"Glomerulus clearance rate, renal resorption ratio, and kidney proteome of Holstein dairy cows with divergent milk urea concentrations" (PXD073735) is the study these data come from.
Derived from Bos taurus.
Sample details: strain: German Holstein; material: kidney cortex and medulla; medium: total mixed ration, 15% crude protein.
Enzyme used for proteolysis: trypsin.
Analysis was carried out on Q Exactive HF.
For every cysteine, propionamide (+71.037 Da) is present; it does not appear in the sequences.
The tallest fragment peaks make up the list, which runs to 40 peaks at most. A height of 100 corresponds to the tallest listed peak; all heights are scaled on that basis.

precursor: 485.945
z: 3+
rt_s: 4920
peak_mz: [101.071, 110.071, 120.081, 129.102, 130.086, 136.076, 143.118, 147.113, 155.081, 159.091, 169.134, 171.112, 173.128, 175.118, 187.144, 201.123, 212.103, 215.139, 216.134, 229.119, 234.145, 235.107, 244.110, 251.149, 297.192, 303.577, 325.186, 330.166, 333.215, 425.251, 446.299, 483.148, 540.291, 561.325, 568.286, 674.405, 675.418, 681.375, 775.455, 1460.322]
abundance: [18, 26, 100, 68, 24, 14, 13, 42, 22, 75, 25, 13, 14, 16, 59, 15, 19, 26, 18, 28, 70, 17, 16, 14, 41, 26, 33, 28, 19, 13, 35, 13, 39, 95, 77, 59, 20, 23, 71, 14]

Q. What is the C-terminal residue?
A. It is lysine (K).

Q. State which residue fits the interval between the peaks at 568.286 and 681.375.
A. gap=113.089; residue=leucine or isoleucine (L/I); residue mass=113.084

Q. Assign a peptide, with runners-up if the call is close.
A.
1) LGWPGGITLDLVSK (high, 99%)

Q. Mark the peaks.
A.
- y5+, 561.325
- b6+, 568.286
- imm. W, 159.091
- y7+, 775.455
- y2+, 234.145
- y1-H2O+, 129.102
- y6+, 674.405
- y1+, 147.113
- a6+, 540.291
- y4+, 446.299
- int PGGI, 325.186
- int TLD, 330.166
- int LD, 229.119
- y4-NH3++, 215.139
- y1-NH3+, 130.086
- b7+, 681.375
- int PG, 155.081
- y3+, 333.215
- int PGG, 212.103
- y2-H2O+, 216.134
- int GW, 244.110
- int LD-CO, 201.123
- b2+, 171.112
- a2+, 143.118

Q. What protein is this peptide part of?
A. Low-density lipoprotein receptor-related protein 2 (LRP2, F1N6H1), residues 557 to 570.